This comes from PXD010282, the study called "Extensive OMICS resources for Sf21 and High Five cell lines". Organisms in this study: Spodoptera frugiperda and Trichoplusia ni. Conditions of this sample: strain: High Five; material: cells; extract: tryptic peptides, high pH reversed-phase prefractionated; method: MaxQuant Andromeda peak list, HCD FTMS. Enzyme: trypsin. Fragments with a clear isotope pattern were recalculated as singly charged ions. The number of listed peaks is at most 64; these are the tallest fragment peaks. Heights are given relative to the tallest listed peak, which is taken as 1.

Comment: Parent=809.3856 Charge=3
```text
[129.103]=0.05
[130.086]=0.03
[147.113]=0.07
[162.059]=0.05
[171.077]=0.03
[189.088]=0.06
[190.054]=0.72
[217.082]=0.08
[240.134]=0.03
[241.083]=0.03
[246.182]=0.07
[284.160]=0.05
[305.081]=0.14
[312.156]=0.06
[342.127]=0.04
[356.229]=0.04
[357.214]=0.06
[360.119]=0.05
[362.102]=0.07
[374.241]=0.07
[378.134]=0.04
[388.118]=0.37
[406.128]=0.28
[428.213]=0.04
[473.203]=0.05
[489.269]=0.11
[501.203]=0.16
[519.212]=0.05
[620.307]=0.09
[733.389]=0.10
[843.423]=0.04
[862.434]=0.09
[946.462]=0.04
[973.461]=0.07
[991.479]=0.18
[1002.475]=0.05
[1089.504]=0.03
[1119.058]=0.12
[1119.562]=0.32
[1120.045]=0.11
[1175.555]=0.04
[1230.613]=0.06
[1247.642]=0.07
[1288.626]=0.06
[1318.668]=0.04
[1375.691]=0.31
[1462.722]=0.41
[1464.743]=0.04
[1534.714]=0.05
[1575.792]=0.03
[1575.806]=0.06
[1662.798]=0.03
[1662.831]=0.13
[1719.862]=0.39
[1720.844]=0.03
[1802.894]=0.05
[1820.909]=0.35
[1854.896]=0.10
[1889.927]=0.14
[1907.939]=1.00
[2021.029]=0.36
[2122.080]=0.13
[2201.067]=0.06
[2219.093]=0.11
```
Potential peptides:
1. [+42.0106]-M[+15.9949]DTLSTGSLSGAQKEELMDQVK [0.99]
Modified residues: acetylation on the N-terminus and oxidation on M1
Formula: C99H168N26O40S2
Precursor mass error: -0.1 ppm
Share of listed intensity explained: 83%
Bonds covered: 20 of 21
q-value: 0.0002
Order not fixed by the main ion series: Q13-K14
Peak identities: 129.10 = y1-H2O; 130.09 = y1-NH3; 147.11 = y1; 162.06 = a1; 171.08 = int ST-H2O; 189.09 = int ST; 190.05 = b1; 217.08 = int DT; 241.08 = b2-CH4SO; 246.18 = y2; 305.08 = b2; 356.23 = y3-H2O; 357.21 = y3-NH3; 374.24 = y3; 378.13 = a3; 388.12 = b3-H2O; 406.13 = b3; 489.27 = y4; 501.20 = b4-H2O; 519.21 = b4; 620.31 = y5; 733.39 = y6; 862.43 = y7; 973.46 = y8-H2O; 991.48 = y8; 1119.06 = y21(2+); 1230.61 = y10-NH3; 1247.64 = y10; 1318.67 = y11; 1375.69 = y12; 1462.72 = y13; 1575.81 = y14; 1662.83 = y15; 1719.86 = y16; 1802.89 = y17-H2O; 1820.91 = y17; 1889.93 = y18-H2O; 1907.94 = y18; 2021.03 = y19; 2122.08 = y20; 2219.09 = y21-H2O